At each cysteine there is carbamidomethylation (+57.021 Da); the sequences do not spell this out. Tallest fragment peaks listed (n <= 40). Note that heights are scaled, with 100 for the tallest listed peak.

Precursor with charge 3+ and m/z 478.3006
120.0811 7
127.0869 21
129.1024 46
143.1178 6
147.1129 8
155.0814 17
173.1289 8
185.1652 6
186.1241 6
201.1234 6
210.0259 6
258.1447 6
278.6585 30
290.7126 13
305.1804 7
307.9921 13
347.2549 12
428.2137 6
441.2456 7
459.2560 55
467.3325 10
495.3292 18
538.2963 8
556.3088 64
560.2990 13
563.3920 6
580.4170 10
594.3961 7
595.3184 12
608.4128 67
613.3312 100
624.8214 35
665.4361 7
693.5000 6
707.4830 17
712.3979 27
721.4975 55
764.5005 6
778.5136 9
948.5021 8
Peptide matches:
1. IPKGVLLVGPPGTGK - very strong, 99%
Modified residues: none | Chemical formula: C67H117N17O17 | Intensity explained: 74% | Backbone bonds with an ion: 8 of 14 | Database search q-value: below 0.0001 | Measured neutral mass: 1431.880 Da
What each peak is:
ion	m/z
internal GP-CO	127.0869
y1-H2O	129.1024
y1	147.1129
internal GP	155.0814
y2-H2O	186.1241
y6^2	278.6585
y3	305.1804
y5-H2O	441.2456
y5	459.2560
a5	467.3325
b5	495.3292
y6-H2O	538.2963
y6	556.3088
a6	580.4170
y7-H2O	595.3184
b6	608.4128
y7	613.3312
a7	693.5000
y8	712.3979
b7	721.4975

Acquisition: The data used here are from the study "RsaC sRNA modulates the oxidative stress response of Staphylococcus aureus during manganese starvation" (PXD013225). This sample is of Staphylococcus aureus origin. Sample details: material: cytoplasmic proteins; method: label-free nanoLC-MS/MS. Digested with trypsin.